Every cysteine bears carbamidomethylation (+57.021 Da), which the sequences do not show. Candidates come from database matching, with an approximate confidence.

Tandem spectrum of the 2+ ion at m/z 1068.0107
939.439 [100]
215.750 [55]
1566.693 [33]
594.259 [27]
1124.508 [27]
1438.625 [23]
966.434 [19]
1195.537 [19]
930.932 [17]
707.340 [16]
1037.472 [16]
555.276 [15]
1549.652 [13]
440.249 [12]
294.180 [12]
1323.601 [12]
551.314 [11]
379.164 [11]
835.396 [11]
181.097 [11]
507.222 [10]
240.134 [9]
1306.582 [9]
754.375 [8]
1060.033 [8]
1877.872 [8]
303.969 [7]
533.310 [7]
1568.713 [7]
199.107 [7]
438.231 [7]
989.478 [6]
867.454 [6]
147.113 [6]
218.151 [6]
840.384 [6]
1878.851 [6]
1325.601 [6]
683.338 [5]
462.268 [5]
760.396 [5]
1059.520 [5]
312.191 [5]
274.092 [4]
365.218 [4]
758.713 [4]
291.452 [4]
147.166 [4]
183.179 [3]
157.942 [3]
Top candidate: ASVPTIQDQASAMQLSQ[Deamidated]CAK
Confidence in the match: 95%
Chemical formula: C87H147N25O33S2
Calculated monoisotopic mass: 2134.0035 Da
Mass error: +1.6 ppm
Backbone bonds with an ion: 15 of 19
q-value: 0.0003
Neutral mass: 2134.007 Da
Order not fixed by the main ion series: A1-V3, P4-T5, Q17-C18
Assignments: 147.113 y1, 218.151 y2, 507.222 y4, 594.259 y5, 707.340 y6, 835.396 y7, 966.434 y8, 1037.472 y9, 1124.508 y10, 1195.537 y11, 1323.601 y12, 1438.625 y13, 1566.693 y14, 840.384 y15^2, 1877.872 y17, 939.439 y17^2, 1306.582 y12-17, 1549.652 y14-17, 930.932 y17-17^2, 240.134 b3-18, 438.231 b5-18, 551.314 b6-18, 181.097 int. PT-18, 199.107 int. PT, 294.180 int. PTI-18, 312.191 int. PTI, 440.249 int. PTIQ, 555.276 int. PTIQD, 683.338 int. PTIQDQ

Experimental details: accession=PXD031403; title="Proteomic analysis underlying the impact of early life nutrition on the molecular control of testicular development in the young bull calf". The sample originates from Bos taurus. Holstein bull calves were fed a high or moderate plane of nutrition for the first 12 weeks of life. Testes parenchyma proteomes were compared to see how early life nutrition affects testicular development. The proteins had been digested by trypsin. Instrument: Q Exactive, HCD.